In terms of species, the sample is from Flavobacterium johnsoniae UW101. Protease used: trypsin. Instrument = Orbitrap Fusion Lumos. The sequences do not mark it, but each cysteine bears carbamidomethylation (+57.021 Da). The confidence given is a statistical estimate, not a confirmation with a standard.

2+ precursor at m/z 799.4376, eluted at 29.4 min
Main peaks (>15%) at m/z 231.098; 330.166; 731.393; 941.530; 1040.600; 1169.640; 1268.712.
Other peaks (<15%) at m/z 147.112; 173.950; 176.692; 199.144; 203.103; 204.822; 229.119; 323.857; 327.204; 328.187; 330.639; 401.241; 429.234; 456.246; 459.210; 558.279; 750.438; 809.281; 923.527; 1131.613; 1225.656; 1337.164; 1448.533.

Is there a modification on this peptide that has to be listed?
The answer is no.

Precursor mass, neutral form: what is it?
Using (m/z − 1.00728) × 2, the mass is 1596.861 Da.

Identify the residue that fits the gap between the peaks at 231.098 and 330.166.
Taking the difference yields 99.068, in agreement with valine (V), residue mass 99.068.

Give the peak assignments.
941.53,y8+
231.10,b2+
330.17,b3+
731.39,y6+
1040.60,y9+
1169.64,y10+
1268.71,y11+
558.28,b5+
203.10,a2+
328.19,EVV internal
429.23,b4+
327.20,PTK internal
401.24,a4+
923.53,y8-H2O+
229.12,EV internal
199.14,VV internal
456.25,PTKE internal
147.11,y1+

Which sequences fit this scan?
TEVVEVPLPTKEEK (confidence 0.99)

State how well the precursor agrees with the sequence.
The calculated m/z equals 799.4378; accordingly, the error equals -0.3 ppm.